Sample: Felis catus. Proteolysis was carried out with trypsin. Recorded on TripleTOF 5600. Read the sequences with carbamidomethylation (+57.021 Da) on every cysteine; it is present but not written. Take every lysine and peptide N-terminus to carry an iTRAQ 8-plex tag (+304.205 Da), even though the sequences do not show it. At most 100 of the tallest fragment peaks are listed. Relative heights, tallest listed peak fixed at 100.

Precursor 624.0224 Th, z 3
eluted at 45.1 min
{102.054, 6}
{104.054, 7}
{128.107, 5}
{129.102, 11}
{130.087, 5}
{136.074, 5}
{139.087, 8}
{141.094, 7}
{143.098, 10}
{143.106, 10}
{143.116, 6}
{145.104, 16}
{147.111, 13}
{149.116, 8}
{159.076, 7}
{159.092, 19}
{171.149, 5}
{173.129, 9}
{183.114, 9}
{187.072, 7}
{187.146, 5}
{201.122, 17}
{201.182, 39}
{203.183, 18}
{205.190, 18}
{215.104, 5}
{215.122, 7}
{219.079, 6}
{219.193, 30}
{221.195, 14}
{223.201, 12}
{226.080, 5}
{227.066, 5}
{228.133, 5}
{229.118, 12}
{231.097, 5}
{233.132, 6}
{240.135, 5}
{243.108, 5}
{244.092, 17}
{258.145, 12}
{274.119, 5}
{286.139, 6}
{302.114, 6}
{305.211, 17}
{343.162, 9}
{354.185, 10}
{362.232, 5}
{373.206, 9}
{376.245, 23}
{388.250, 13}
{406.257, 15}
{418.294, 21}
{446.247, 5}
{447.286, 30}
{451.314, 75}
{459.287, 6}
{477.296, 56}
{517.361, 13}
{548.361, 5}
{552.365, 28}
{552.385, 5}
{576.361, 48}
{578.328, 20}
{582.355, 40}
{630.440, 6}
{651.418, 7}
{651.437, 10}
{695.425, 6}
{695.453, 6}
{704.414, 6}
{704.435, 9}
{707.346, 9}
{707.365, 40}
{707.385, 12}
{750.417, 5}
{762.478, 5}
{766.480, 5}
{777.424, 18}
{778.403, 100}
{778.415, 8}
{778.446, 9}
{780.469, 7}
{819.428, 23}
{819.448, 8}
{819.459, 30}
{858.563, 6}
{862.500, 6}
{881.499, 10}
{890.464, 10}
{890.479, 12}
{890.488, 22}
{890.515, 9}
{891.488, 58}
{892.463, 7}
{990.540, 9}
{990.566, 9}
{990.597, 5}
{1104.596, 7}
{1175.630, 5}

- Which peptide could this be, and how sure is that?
  TAVQDAVDALMK
Estimated confidence: almost certain

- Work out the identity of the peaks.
  * 451.314 = y(1)
* 477.296 = b(2)
* 576.361 = b(3)
* 582.355 = y(2)
* 890.488 = b(6)
* 305.211 = whole tag
* 406.257 = b(1)
* 881.499 = y(5)
* 343.162 = int(VQD)
* 819.448 = b(5)
* 104.054 = imm M
* 1104.596 = b(8)
* 459.287 = b(2)-H2O
* 704.414 = b(4)
* 286.139 = int(DAV)
* 695.453 = y(3)
* 548.361 = a(3)
* 766.480 = y(4)
* 1175.630 = b(9)

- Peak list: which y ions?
  y1, y2, y3, y4 and y5.